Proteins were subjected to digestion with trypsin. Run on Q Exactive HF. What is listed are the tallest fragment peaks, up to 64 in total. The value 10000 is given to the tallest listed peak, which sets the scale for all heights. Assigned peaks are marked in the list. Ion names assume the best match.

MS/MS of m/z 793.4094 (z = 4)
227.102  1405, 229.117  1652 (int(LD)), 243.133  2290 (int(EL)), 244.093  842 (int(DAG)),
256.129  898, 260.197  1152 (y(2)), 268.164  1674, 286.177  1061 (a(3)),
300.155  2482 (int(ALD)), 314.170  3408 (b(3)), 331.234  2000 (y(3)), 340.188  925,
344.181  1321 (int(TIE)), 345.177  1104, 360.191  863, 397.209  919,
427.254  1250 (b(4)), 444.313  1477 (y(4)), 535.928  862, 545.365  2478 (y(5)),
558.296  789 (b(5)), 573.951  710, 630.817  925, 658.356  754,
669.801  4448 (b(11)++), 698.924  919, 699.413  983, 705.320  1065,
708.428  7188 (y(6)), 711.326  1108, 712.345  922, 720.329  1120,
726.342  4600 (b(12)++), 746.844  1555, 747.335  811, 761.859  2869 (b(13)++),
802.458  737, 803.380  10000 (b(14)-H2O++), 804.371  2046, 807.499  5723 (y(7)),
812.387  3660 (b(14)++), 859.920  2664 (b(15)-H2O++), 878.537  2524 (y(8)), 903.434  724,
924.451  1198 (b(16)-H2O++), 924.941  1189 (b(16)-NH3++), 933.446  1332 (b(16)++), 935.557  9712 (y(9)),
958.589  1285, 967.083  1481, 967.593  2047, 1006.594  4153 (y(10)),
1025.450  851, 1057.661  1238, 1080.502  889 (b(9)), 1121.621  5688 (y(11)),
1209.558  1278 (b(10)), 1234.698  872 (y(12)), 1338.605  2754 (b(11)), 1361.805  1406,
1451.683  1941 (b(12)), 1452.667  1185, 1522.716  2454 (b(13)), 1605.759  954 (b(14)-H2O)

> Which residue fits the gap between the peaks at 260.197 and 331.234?
The distance between the peaks is 71.037, which fits the residue mass of alanine (A), 71.037.

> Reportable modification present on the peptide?
No, none.

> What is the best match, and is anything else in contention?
{"LAELMEQHQEELATIEALDAGAVYTLALK": "99%"}